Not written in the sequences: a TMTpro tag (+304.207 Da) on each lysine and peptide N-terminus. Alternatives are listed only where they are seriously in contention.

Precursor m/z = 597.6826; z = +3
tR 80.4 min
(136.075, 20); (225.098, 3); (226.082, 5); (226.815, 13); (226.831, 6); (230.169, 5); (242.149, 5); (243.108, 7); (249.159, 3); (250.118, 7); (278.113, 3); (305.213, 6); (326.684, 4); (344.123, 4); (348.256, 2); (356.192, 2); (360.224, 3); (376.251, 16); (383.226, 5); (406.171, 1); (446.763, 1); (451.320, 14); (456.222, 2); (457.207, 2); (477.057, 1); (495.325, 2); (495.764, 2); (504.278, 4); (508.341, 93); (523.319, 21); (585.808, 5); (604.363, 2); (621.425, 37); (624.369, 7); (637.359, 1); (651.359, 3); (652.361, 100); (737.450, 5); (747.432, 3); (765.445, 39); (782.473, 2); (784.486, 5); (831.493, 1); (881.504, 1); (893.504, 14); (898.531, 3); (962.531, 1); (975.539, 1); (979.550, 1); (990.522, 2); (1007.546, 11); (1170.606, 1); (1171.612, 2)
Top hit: AFEIQNYIGK
Confidence: near certain, 99%
Next best: none
Modifications: only the fixed ones
Theoretical neutral mass: 1790.0224 Da
Precursor mass error: +2.0 ppm
Matched intensity: 84%
Taxon: Bdellovibrio bacteriovorus
Precursor neutral mass: 1790.026 Da
Order not shown by the fragments: none
Assignments: 652.361 b_3, 508.341 y_2, 765.445 b_4, 621.425 y_3, 523.319 b_2, 136.075 imm. Y, 376.251 b_1, 451.320 y_1, 893.504 b_5, 1007.546 b_6, 243.108 int QN, 624.369 a_3, 250.118 int NY-CO, 305.213 tag ion, 737.450 a_4, 242.149 int IQ, 784.486 y_4, 898.531 y_5, 747.432 b_4-H2O, 278.113 int NY, 990.522 b_6-NH3, 495.325 a_2, 356.192 int IQN, 348.256 a_1, 1171.612 b_7 isotope, 1170.606 b_7, 979.550 a_6, 881.504 y_5-NH3, 406.171 int QNY

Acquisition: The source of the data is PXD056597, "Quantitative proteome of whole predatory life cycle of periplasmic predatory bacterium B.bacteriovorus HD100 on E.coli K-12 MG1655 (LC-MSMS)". The biological source of the sample is Bdellovibrio bacteriovorus HD100. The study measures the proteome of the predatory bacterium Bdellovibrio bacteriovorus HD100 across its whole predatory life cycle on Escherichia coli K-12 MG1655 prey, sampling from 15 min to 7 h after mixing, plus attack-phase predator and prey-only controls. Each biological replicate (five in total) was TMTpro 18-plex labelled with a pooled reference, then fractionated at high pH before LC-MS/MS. Sample details: strain: HD100 and K-12 MG1655; material: cell pellet; genotype: wild type; medium: Ca/HEPES buffer. Proteolysis: trypsin. Analysis was carried out on Orbitrap Fusion Lumos.